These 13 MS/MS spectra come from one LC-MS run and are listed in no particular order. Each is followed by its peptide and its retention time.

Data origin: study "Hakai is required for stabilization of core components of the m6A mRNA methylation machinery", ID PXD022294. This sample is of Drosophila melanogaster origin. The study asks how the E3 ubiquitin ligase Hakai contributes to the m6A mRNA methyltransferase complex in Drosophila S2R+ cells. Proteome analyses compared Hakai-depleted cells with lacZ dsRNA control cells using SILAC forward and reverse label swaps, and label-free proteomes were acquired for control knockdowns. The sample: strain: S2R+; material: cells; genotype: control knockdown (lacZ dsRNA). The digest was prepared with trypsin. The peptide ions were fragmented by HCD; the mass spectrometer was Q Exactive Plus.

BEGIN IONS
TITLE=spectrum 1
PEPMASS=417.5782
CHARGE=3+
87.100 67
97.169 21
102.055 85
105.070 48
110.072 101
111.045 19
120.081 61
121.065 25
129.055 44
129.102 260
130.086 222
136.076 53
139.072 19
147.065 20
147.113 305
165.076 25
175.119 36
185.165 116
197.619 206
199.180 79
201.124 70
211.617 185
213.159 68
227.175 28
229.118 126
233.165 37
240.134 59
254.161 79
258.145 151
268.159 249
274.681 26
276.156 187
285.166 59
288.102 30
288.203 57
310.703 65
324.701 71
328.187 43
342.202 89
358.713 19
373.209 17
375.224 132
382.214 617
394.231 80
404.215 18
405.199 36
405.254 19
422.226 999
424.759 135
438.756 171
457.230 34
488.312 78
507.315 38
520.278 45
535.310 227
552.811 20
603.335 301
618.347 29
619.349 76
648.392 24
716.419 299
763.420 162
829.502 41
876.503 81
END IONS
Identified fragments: [(147.113, "y1 +K"), (276.156, "y2 +E"), (375.224, "y3 +V"), (488.312, "y4 +I"), (603.335, "y5 +D"), (716.419, "y6 +I"), (358.713, "y6++"), (829.502, "y7 +I"), (285.166, "b2 +RQ"), (422.226, "b3 +H"), (211.617, "b3++"), (535.310, "b4 +I"), (268.159, "b4++"), (648.392, "b5 +I"), (324.701, "b5++"), (763.420, "b6 +D"), (382.214, "b6++"), (876.503, "b7 +I"), (438.756, "b7++"), (552.811, "b9++ +VE"), (129.102, "y1-H2O"), (130.086, "y1-NH3"), (258.145, "y2-H2O"), (404.215, "b3-H2O"), (405.199, "b3-NH3"), (373.209, "b6-H2O++"), (394.231, "a3"), (507.315, "a4"), (185.165, "internal-IV-CO"), (199.180, "internal-II-CO"), (201.124, "internal-ID-CO"), (213.159, "internal-IV"), (227.175, "internal-II"), (229.118, "internal-ID"), (328.187, "internal-DIV"), (342.202, "internal-IID"), (457.230, "internal-DIVE"), (102.055, "immonium E"), (110.072, "immonium H")]
Call: RQHIIDIVEK
Certainty: 0.99
RT (min): 74.2

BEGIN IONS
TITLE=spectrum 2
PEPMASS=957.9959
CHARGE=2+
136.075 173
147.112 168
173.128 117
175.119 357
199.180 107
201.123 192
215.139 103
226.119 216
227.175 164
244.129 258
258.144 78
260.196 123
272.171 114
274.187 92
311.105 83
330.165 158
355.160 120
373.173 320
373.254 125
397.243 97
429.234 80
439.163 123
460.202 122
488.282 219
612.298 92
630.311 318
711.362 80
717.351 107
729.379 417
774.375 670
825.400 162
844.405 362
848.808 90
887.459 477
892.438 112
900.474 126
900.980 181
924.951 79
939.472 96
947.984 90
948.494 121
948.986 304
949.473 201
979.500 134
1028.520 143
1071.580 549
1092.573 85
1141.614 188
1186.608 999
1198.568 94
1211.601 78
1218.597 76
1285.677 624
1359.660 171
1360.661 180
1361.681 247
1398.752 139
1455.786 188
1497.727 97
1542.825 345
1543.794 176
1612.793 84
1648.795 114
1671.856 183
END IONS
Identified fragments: [(175.119, "y1 +R"), (274.187, "y2 +V"), (373.254, "y3 +V"), (488.282, "y4 +D"), (717.351, "y6 +ND"), (774.375, "y7 +G"), (887.459, "y8 +L"), (1071.580, "y10 +IA"), (1186.608, "y11 +D"), (1285.677, "y12 +V"), (1398.752, "y13 +L"), (1455.786, "y14 +G"), (1542.825, "y15 +S"), (1671.856, "y16 +E"), (900.474, "y17++ +K"), (244.129, "b2 +DK"), (373.173, "b3 +E"), (460.202, "b4 +S"), (630.311, "b6 +GL"), (729.379, "b7 +V"), (844.405, "b8 +D"), (1028.520, "b10 +IA"), (1141.614, "b11 +L"), (226.119, "b2-H2O"), (355.160, "b3-H2O"), (612.298, "b6-H2O"), (711.362, "b7-H2O"), (939.472, "b9-H2O"), (948.986, "parent-H2O++"), (949.473, "parent-NH3++"), (258.144, "internal-KE"), (900.980, "y17++ isotope")]
Call: DKESGLVDIALGNDDVVR
Certainty: 0.99
RT (min): 159.3

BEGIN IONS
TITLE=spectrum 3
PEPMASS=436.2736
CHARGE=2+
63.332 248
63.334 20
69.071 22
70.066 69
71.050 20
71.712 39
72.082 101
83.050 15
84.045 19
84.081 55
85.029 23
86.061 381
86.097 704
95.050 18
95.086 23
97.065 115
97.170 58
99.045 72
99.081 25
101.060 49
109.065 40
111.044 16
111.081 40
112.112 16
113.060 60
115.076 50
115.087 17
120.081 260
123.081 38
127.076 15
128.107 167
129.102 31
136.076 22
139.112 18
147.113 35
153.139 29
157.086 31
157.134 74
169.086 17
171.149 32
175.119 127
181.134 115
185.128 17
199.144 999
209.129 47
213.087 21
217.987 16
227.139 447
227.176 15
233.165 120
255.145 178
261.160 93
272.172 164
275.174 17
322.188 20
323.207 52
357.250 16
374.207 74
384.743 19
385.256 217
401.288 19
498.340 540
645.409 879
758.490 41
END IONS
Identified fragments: [(175.119, "y1 +R"), (272.172, "y2 +P"), (385.256, "y3 +L"), (498.340, "y4 +L"), (374.207, "b3 +LYP"), (255.145, "y2-NH3"), (70.066, "immonium P"), (86.097, "immonium L/I"), (136.076, "immonium Y")]
Call: LYPLLPR
Certainty: 0.85
Other possibilities: anything else (prob. 0.15)
RT (min): 188.2

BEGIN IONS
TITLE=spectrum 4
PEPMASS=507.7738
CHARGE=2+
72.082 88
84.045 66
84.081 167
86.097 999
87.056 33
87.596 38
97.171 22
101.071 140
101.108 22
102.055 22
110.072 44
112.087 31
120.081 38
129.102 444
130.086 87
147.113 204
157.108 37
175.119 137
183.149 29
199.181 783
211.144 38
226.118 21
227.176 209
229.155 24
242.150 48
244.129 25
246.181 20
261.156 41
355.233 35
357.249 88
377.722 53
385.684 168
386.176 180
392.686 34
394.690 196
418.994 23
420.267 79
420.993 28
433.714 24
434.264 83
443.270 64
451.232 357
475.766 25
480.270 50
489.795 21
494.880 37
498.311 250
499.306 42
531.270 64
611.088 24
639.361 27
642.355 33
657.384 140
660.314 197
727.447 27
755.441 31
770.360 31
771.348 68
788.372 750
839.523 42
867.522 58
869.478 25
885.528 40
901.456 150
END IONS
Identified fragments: [(175.119, "y1 +R"), (531.270, "y3 +C(nem)K"), (660.314, "y4 +E"), (788.372, "y5 +Q"), (394.690, "y5++"), (901.456, "y6 +I"), (451.232, "y6++"), (227.176, "b2 +II"), (355.233, "b3 +Q"), (157.108, "y1-H2O"), (770.360, "y5-H2O"), (771.348, "y5-NH3"), (385.684, "y5-H2O++"), (386.176, "y5-NH3++"), (199.181, "a2"), (242.150, "internal-IQ"), (84.045, "immonium E-H2O"), (84.081, "immonium K-NH3"), (86.097, "immonium L/I"), (101.071, "immonium Q"), (101.108, "immonium K"), (102.055, "immonium E"), (112.087, "immonium R-NH3")]
Call: IIQEC(nem)KR
Certainty: 0.99
RT (min): 40.8

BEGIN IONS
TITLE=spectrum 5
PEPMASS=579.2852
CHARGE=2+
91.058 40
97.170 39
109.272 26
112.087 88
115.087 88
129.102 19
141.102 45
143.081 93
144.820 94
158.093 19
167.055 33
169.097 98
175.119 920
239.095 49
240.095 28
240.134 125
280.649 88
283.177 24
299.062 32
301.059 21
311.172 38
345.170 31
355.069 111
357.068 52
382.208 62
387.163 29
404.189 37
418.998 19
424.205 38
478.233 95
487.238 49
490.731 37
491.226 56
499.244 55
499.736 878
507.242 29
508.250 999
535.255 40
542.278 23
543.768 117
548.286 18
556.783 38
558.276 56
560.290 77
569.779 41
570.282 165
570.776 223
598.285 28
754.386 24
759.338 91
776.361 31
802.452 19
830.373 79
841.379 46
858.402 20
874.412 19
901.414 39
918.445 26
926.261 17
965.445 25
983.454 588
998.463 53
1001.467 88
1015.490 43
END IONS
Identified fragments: [(175.119, "y1 +R"), (404.189, "y3 +ND"), (560.290, "y4 +R"), (345.170, "y5++ +E"), (776.361, "y6 +S"), (424.205, "y7++ +A"), (918.445, "y8 +A"), (1015.490, "y9 +P"), (508.250, "y9++"), (543.768, "y10++ +A"), (143.081, "b2 +AA"), (240.134, "b3 +P"), (311.172, "b4 +A"), (382.208, "b5 +A"), (598.285, "b7 +SE"), (754.386, "b8 +R"), (983.454, "b10 +ND"), (158.093, "y1-NH3"), (387.163, "y3-NH3"), (542.278, "y4-H2O"), (759.338, "y6-NH3"), (830.373, "y7-NH3"), (901.414, "y8-NH3"), (998.463, "y9-NH3"), (499.244, "y9-H2O++"), (499.736, "y9-NH3++"), (535.255, "y10-NH3++"), (965.445, "b10-H2O"), (115.087, "a2"), (283.177, "a4"), (570.282, "parent-H2O++"), (570.776, "parent-NH3++"), (141.102, "internal-AP-CO"), (169.097, "internal-AP"), (112.087, "immonium R-NH3")]
Call: AAPAASERNDR
Certainty: 0.99
RT (min): 11.8

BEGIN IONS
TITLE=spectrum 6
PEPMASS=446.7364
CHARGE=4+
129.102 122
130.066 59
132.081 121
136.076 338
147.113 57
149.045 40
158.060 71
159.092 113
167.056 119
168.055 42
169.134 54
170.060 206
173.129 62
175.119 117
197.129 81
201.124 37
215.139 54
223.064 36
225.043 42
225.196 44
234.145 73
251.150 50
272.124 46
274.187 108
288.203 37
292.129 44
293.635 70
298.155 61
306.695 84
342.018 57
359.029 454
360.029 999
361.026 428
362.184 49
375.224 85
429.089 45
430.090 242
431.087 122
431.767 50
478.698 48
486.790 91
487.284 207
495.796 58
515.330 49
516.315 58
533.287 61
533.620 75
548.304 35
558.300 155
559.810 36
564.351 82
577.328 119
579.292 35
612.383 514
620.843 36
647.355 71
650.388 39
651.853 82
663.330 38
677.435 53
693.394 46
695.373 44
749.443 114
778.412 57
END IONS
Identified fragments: [(175.119, "y1 +R"), (288.203, "y2 +I"), (515.330, "y4 +NL"), (612.383, "y5 +P"), (306.695, "y5++"), (749.443, "y6 +H"), (375.224, "y6++"), (431.767, "y7++ +L"), (495.796, "y8++ +Q"), (577.328, "y9++ +Y"), (620.843, "y10++ +S"), (533.287, "y13+++ +KND"), (487.284, "y8-NH3++"), (298.155, "b2-NH3"), (136.076, "immonium Y"), (159.092, "immonium W"), (533.620, "y13+++ isotope")]
Call: WKNDSYQLHPNLIR
Certainty: 0.99
RT (min): 105.9

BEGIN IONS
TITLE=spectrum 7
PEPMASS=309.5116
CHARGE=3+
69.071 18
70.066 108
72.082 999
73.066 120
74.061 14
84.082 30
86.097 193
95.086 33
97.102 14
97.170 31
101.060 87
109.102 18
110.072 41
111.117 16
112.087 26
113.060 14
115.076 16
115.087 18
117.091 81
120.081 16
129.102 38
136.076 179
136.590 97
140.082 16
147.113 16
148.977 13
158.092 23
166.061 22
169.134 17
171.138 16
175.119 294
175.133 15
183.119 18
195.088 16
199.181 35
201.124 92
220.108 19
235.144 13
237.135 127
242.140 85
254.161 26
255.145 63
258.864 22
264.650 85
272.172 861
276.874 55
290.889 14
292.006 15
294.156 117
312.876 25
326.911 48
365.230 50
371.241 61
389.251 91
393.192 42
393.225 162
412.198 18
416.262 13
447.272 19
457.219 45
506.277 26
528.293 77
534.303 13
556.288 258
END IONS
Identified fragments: [(175.119, "y1 +R"), (272.172, "y2 +P"), (136.590, "y2++"), (371.241, "y3 +V"), (534.303, "y4 +Y"), (237.135, "b2 +VH"), (294.156, "b3 +G"), (393.225, "b4 +V"), (556.288, "b5 +Y"), (158.092, "y1-NH3"), (254.161, "y2-H2O"), (255.145, "y2-NH3"), (365.230, "a4"), (528.293, "a5"), (195.088, "internal-HG"), (457.219, "internal-HGVY"), (70.066, "immonium P"), (72.082, "immonium V"), (110.072, "immonium H"), (112.087, "immonium R-NH3"), (136.076, "immonium Y")]
Call: VHGVYVPR
Certainty: 0.99
RT (min): 54.0

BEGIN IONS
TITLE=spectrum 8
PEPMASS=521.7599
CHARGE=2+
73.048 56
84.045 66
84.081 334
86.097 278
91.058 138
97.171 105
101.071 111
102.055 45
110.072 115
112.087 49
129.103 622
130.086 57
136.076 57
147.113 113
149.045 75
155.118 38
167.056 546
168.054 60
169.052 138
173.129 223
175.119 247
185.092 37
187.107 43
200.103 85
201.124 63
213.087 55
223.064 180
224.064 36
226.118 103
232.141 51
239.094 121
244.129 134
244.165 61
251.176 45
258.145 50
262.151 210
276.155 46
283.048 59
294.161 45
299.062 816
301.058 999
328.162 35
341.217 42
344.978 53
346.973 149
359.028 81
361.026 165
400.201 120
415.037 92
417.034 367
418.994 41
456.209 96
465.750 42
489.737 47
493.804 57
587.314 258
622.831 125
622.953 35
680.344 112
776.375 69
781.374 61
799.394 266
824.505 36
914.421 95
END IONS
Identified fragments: [(175.119, "y1 +R"), (262.151, "y2 +S"), (587.314, "y5 +PLD"), (294.161, "y5++"), (799.394, "y7 +PD"), (400.201, "y7++"), (914.421, "y8 +D"), (244.129, "b2 +KD"), (456.209, "b4 +PD"), (781.374, "b7 +PLD"), (226.118, "b2-H2O"), (84.081, "immonium K-NH3"), (86.097, "immonium L/I"), (112.087, "immonium R-NH3")]
Call: KDPDPLDSR
Certainty: 0.99
RT (min): 46.4

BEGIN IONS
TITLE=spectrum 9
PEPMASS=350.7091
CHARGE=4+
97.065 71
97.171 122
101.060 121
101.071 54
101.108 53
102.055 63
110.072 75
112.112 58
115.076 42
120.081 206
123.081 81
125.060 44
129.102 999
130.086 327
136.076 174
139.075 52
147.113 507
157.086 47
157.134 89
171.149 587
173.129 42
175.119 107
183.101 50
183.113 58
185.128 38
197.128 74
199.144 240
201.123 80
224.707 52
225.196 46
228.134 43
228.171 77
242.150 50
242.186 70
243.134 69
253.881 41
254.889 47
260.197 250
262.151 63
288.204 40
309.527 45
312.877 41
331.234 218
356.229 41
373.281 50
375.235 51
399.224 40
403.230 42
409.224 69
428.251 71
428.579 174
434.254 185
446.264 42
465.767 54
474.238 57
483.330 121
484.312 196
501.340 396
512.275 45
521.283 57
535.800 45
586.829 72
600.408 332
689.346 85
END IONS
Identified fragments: [(147.113, "y1 +K"), (260.197, "y2 +L"), (331.234, "y3 +A"), (446.264, "y4 +D"), (689.346, "y6 +NE"), (409.224, "y7++ +K"), (465.767, "y8++ +I"), (586.829, "y10++ +IE"), (434.254, "y11+++ +K"), (228.171, "b2 +VK"), (129.102, "y1-H2O"), (130.086, "y1-NH3"), (242.186, "y2-H2O"), (428.251, "y4-H2O"), (521.283, "y9-H2O++"), (356.229, "internal-IKN"), (484.312, "internal-KIEI"), (101.108, "immonium K"), (102.055, "immonium E")]
Call: VKIEIKNEDALK
Certainty: 0.99
RT (min): 78.1

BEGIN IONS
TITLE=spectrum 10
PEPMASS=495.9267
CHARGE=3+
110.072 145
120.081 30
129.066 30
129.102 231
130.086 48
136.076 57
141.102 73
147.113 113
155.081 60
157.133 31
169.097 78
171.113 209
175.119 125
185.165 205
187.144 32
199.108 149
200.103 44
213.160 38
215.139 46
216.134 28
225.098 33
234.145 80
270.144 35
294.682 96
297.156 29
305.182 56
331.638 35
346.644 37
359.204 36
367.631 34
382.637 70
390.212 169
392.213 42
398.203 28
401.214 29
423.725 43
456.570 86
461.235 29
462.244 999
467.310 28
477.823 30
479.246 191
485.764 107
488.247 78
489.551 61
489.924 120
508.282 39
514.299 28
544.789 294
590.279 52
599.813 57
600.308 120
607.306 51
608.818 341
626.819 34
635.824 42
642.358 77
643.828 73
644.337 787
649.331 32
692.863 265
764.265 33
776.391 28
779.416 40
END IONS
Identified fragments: [(175.119, "y1 +R"), (294.682, "y4++ +ERK"), (359.204, "y5++ +E"), (423.725, "y6++ +E"), (488.247, "y7++ +E"), (544.789, "y8++ +L"), (608.818, "y9++ +Q"), (644.337, "y10++ +A"), (692.863, "y11++ +P"), (462.244, "y11+++"), (199.108, "b2 +TP"), (270.144, "b3 +A"), (398.203, "b4 +Q"), (479.246, "y7-H2O++"), (599.813, "y9-H2O++"), (600.308, "y9-NH3++"), (635.824, "y10-NH3++"), (171.113, "a2"), (489.924, "parent-H2O+++"), (141.102, "internal-PA-CO"), (169.097, "internal-PA"), (200.103, "internal-AQ"), (297.156, "internal-PAQ")]
Call: TPAQLEEEERKR
Certainty: 0.99
RT (min): 39.6

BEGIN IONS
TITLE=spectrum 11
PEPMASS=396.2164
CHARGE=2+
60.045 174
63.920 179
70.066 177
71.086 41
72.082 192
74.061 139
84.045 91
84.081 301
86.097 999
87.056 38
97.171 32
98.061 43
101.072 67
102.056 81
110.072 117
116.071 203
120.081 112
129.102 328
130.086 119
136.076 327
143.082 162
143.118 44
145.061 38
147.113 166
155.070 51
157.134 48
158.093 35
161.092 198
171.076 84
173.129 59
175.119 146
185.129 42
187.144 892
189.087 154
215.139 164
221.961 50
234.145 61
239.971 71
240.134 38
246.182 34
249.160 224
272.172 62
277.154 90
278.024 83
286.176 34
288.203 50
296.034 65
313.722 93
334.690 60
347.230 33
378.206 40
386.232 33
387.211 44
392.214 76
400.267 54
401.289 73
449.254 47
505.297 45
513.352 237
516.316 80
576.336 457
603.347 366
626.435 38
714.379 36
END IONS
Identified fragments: [(175.119, "y1 +R"), (288.203, "y2 +I"), (401.289, "y3 +L"), (516.316, "y4 +D"), (603.347, "y5 +S"), (189.087, "b2 +ST"), (158.093, "y1-NH3"), (171.076, "b2-H2O"), (60.045, "a1"), (161.092, "a2"), (387.211, "parent-H2O++"), (74.061, "immonium T"), (86.097, "immonium L/I")]
Call: STSDLIR
Certainty: 0.95
Probable second peptide in the scan: TIALGTSK [z=2] - y1 147.113, b2 215.139, y2 234.145, b3 286.176, y4 392.214, y5 505.297, y6 576.336
RT (min): 48.4

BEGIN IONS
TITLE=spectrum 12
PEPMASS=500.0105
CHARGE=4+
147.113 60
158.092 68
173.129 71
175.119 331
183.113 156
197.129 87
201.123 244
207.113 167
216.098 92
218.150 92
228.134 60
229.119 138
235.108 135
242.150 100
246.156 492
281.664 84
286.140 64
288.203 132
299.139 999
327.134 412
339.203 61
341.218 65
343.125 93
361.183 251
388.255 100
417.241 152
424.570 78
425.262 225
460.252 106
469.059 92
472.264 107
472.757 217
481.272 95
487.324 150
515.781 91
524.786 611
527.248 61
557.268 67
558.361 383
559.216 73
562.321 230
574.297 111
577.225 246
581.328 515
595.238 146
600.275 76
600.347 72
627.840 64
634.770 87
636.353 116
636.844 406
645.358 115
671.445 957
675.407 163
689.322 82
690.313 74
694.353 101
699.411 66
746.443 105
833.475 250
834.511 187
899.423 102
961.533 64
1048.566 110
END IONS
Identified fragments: [(175.119, "y1 +R"), (288.203, "y2 +L"), (425.262, "y3 +H"), (562.321, "y4 +H"), (281.664, "y4++"), (675.407, "y5 +L"), (746.443, "y6 +A"), (833.475, "y7 +S"), (417.241, "y7++"), (961.533, "y8 +Q"), (481.272, "y8++"), (1048.566, "y9 +S"), (524.786, "y9++"), (581.328, "y10++ +L"), (645.358, "y11++ +Q"), (235.108, "b2 +YA"), (595.238, "b6"), (158.092, "y1-NH3"), (472.264, "y8-H2O++"), (472.757, "y8-NH3++"), (515.781, "y9-H2O++"), (636.353, "y11-H2O++"), (636.844, "y11-NH3++"), (577.225, "b6-H2O"), (690.313, "b7-H2O"), (207.113, "a2"), (173.129, "internal-LS-CO"), (183.113, "internal-LS-H2O"), (201.123, "internal-LS"), (216.098, "internal-SQ"), (242.150, "internal-LQ")]
Call: YASDGTLQLSQSALHHLR
Certainty: 0.99
Probable second peptide in the scan: YYLAVGIAK [z=2] - y1 147.113, y2 218.150, b2 327.134, y4 388.255, y5 487.324, y6 558.361, y7 671.445, y8 834.511
RT (min): 120.6

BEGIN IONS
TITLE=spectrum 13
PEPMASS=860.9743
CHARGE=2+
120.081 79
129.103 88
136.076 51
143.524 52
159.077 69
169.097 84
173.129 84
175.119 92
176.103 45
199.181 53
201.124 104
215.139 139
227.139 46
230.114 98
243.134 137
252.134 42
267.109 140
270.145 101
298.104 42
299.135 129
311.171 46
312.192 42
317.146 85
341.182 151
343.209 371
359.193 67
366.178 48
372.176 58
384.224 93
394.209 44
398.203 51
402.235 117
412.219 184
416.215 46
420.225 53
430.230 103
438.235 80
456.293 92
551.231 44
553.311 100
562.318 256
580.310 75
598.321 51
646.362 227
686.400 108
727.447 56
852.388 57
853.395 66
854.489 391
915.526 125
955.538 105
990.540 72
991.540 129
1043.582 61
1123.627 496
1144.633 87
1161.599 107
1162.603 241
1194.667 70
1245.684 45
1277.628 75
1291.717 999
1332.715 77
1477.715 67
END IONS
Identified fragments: [(175.119, "y1 +R"), (343.209, "y3 +PA"), (686.400, "y6 +PFV"), (854.489, "y8 +PA"), (955.538, "y9 +T"), (1123.627, "y11 +PA"), (562.318, "y11++"), (1194.667, "y12 +A"), (1291.717, "y13 +P"), (646.362, "y13++"), (201.124, "b2 +SI"), (359.193, "b4 +TG"), (430.230, "b5 +A"), (598.321, "b7 +PA"), (553.311, "y11-H2O++"), (341.182, "b4-H2O"), (412.219, "b5-H2O"), (580.310, "b7-H2O"), (173.129, "a2"), (402.235, "a5"), (159.077, "internal-TG"), (169.097, "internal-AP"), (215.139, "internal-IT"), (230.114, "internal-TGA"), (252.134, "internal-PAT-H2O"), (270.145, "internal-PAT"), (438.235, "internal-PAPAT"), (120.081, "immonium F")]
Call: SITGAPAPATPAPFVPAR
Certainty: 0.99
RT (min): 134.5